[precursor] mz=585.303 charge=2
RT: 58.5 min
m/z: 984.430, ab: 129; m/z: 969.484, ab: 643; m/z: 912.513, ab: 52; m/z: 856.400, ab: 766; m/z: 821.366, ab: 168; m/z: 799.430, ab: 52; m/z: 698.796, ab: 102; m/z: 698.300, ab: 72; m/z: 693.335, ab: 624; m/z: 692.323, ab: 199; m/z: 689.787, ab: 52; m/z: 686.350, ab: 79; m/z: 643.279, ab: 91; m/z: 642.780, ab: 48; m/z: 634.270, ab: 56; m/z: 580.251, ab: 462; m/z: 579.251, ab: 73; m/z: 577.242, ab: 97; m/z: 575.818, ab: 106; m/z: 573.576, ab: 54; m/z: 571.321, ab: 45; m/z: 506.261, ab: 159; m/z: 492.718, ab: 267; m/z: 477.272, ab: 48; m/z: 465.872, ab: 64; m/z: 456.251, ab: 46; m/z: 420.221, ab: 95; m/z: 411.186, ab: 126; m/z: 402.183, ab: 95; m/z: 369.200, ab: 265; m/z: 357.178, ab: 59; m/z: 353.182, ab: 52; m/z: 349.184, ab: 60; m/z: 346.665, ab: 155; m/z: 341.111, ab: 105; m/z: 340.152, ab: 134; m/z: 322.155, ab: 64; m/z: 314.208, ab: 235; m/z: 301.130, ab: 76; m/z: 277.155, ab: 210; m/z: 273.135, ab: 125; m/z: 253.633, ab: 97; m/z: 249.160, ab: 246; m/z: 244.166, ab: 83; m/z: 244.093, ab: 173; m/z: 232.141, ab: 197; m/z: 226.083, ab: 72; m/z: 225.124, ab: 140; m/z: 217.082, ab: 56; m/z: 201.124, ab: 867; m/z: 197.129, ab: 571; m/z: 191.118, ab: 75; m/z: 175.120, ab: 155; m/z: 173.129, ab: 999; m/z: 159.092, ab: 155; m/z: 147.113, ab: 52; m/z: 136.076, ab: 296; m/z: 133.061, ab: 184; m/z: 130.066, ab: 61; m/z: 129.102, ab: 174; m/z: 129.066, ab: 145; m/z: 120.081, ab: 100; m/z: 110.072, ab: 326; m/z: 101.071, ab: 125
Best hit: TVIYIC[+57.0215]ASSR
How sure: 99%
Molecular formula: C50H84N14O16S; Calculated mass: 1168.5910 Da; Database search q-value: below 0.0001; Protein: Insulin-like peptide INSL5 (Insl5, Q9WUG6); Position in protein: 36-45; Species: Mus musculus; Observed mass: 1168.591 Da
What each peak is:
m/z: 984.430, ab: 129, ion: unknown; m/z: 969.484, ab: 643, ion: y8; m/z: 912.513, ab: 52, ion: unknown; m/z: 856.400, ab: 766, ion: y7; m/z: 821.366, ab: 168, ion: unknown; m/z: 799.430, ab: 52, ion: unknown; m/z: 698.796, ab: 102, ion: unknown; m/z: 698.300, ab: 72, ion: unknown; m/z: 693.335, ab: 624, ion: y6; m/z: 692.323, ab: 199, ion: unknown; m/z: 689.787, ab: 52, ion: unknown; m/z: 686.350, ab: 79, ion: unknown; m/z: 643.279, ab: 91, ion: unknown; m/z: 642.780, ab: 48, ion: unknown; m/z: 634.270, ab: 56, ion: unknown; m/z: 580.251, ab: 462, ion: y5; m/z: 579.251, ab: 73, ion: unknown; m/z: 577.242, ab: 97, ion: unknown; m/z: 575.818, ab: 106, ion: unknown; m/z: 573.576, ab: 54, ion: unknown; m/z: 571.321, ab: 45, ion: unknown; m/z: 506.261, ab: 159, ion: unknown; m/z: 492.718, ab: 267, ion: unknown; m/z: 477.272, ab: 48, ion: b4; m/z: 465.872, ab: 64, ion: unknown; m/z: 456.251, ab: 46, ion: unknown; m/z: 420.221, ab: 95, ion: y4; m/z: 411.186, ab: 126, ion: unknown; m/z: 402.183, ab: 95, ion: unknown; m/z: 369.200, ab: 265, ion: unknown; m/z: 357.178, ab: 59, ion: unknown; m/z: 353.182, ab: 52, ion: unknown; m/z: 349.184, ab: 60, ion: y3; m/z: 346.665, ab: 155, ion: unknown; m/z: 341.111, ab: 105, ion: unknown; m/z: 340.152, ab: 134, ion: unknown; m/z: 322.155, ab: 64, ion: unknown; m/z: 314.208, ab: 235, ion: b3; m/z: 301.130, ab: 76, ion: unknown; m/z: 277.155, ab: 210, ion: internal-IY; m/z: 273.135, ab: 125, ion: unknown; m/z: 253.633, ab: 97, ion: unknown; m/z: 249.160, ab: 246, ion: internal-IY-CO; m/z: 244.166, ab: 83, ion: unknown; m/z: 244.093, ab: 173, ion: unknown; m/z: 232.141, ab: 197, ion: unknown; m/z: 226.083, ab: 72, ion: unknown; m/z: 225.124, ab: 140, ion: unknown; m/z: 217.082, ab: 56, ion: unknown; m/z: 201.124, ab: 867, ion: b2; m/z: 197.129, ab: 571, ion: unknown; m/z: 191.118, ab: 75, ion: unknown; m/z: 175.120, ab: 155, ion: y1; m/z: 173.129, ab: 999, ion: a2; m/z: 159.092, ab: 155, ion: unknown; m/z: 147.113, ab: 52, ion: unknown; m/z: 136.076, ab: 296, ion: immonium Y; m/z: 133.061, ab: 184, ion: unknown; m/z: 130.066, ab: 61, ion: unknown; m/z: 129.102, ab: 174, ion: unknown; m/z: 129.066, ab: 145, ion: unknown; m/z: 120.081, ab: 100, ion: unknown; m/z: 110.072, ab: 326, ion: unknown; m/z: 101.071, ab: 125, ion: unknown

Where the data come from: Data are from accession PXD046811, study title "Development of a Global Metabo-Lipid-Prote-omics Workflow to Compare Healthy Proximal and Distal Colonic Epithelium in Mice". Sample origin: Mus musculus. Sample conditions: genotype: wild type; health: healthy. Cleaved with trypsin. MS/MS on Q Exactive HF-X, fragmentation by HCD.